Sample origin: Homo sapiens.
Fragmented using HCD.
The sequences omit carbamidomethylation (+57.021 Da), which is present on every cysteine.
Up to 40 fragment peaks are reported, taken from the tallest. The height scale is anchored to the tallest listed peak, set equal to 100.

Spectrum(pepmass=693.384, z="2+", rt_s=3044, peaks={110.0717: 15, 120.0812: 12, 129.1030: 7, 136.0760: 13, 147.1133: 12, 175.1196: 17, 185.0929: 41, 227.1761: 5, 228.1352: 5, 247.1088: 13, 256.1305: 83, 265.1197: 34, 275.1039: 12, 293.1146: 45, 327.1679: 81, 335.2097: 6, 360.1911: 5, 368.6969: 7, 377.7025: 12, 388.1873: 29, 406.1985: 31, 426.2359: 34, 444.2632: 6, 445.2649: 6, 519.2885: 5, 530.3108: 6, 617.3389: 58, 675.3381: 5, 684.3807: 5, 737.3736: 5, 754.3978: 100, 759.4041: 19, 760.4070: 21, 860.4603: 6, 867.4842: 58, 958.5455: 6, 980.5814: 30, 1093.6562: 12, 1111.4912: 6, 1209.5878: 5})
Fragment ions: 110.07 Imm-H, 136.08 Imm-Y, 175.12 y1, 227.18 LL internal, 265.12 a2, 275.10 b2-H2O, 293.11 b2, 368.70 y6-H2O^2, 377.70 y6^2, 388.19 b3-H2O, 406.20 b3, 519.29 b4, 530.31 y4, 617.34 y5, 684.38 parent-H2O^2, 737.37 y6-NH3, 754.40 y6, 867.48 y7, 1093.66 y9
Possible peptides: {"EYLLLHSNQLR": "secure"}
Calculated mass: 1384.7463 Da
Share of listed intensity explained: 53%
Protein's organism: Homo sapiens
Residues whose order the peaks leave open: E1-Y2, N8-L10